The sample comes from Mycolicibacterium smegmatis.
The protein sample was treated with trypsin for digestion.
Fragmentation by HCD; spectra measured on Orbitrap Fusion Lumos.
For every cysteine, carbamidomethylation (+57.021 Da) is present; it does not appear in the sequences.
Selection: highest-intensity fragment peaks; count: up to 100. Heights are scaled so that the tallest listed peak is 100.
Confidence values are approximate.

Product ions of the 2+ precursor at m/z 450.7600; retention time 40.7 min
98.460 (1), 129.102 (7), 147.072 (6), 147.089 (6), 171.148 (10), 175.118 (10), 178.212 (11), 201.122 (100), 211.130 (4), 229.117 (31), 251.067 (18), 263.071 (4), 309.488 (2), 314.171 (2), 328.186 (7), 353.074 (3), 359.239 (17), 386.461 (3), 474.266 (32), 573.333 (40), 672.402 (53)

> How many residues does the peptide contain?
Peptide length = 8 residues.

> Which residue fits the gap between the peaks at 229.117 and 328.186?
Observed difference: 99.069. Matching residue: valine (V). Residue mass: 99.068.

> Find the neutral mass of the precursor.
Evaluating 2 × (m/z − 1.00728) gives 899.505 Da.

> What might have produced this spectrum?
DIVVDALR
Estimated probability: 98%

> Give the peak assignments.
175.118 y1, 201.122 a2, 229.117 b2, 314.171 internal-VVD, 328.186 b3, 359.239 y3, 474.266 y4, 573.333 y5, 672.402 y6

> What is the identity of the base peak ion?
That's a2 at m/z 201.122, in other words the first 2 residues (DI), charge 1+, minus CO.